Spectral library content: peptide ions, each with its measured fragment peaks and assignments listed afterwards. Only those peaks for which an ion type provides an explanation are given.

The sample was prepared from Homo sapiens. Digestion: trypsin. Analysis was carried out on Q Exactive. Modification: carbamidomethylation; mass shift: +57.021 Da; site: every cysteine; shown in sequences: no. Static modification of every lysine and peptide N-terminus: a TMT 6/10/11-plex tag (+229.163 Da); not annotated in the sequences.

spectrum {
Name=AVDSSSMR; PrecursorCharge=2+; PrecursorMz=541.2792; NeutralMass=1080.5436
112.087 (17) [imm(R-NH3)], 158.092 (46) [y1-NH3], 175.119 (100) [y1], 230.170 (89) [whole tag], 273.212 (30) [a1], 289.132 (22) [y2-NH3], 301.207 (42) [b1], 306.159 (8) [y2], 372.280 (10) [a2], 376.163 (10) [y3-NH3]
400.274 (22) [b2], 515.301 (64) [b3], 549.243 (10) [y5-H2O], 567.254 (91) [y5], 584.324 (9) [b4-H2O], 602.333 (27) [b4], 661.371 (13) [a5], 671.354 (21) [b5-H2O], 682.278 (12) [y6], 689.366 (28) [b5]
748.401 (18) [a6], 758.386 (18) [b6-H2O], 776.397 (24) [b6], 781.347 (13) [y7]
}
Est. probability: 99%

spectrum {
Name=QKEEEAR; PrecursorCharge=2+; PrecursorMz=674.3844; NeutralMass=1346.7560
158.092 (16) [y1-NH3], 175.119 (97) [y1], 229.129 (10) [y2-NH3], 230.170 (100) [whole tag], 246.156 (38) [y2], 330.234 (22) [a1], 358.229 (25) [b1], 375.198 (40) [y3], 487.289 (15) [b4²⁺], 504.241 (25) [y4]
587.326 (10) [b6²⁺], 633.288 (10) [y5], 665.873 (24) [p-NH3²⁺], 715.488 (15) [b2], 816.533 (12) [a3], 844.528 (15) [b3], 945.581 (12) [a4], 973.569 (20) [b4]
}
Est. probability: 90%
Also possible: KQEEEAR, 5%

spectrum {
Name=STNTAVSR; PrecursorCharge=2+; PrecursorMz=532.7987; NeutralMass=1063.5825
112.087 (19) [imm(R-NH3)], 158.092 (33) [y1-NH3], 175.119 (100) [y1], 198.087 (8) [internal TN-H2O], 216.098 (16) [internal TN], 230.170 (72) [whole tag], 245.124 (34) [y2-NH3], 262.151 (17) [y2], 287.134 (8) [internal NTA], 289.207 (14) [a1]
317.202 (20) [b1], 344.193 (9) [y3-NH3], 418.249 (22) [b2], 432.256 (12) [y4], 504.297 (8) [a3], 523.793 (11) [p-H2O²⁺], 605.347 (25) [a4], 615.330 (23) [b4-H2O], 633.340 (88) [b4], 647.349 (10) [y6]
676.382 (22) [a5], 686.365 (15) [b5-H2O], 704.376 (91) [b5], 748.392 (18) [y7], 775.450 (9) [a6], 803.446 (19) [b6]
}
Est. probability: 99%